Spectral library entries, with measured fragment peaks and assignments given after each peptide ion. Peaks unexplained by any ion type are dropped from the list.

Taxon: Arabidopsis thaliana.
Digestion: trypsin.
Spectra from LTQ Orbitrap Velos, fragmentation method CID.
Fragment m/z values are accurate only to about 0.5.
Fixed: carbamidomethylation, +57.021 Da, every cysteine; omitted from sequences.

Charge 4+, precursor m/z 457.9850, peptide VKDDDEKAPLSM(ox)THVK
484.32 33 y4+
499.96 41 b9++
534.91 72 y14+++
573.21 100 b5+
631.36 27 y5+
686.65 28 y12++
Posterior probability: 98%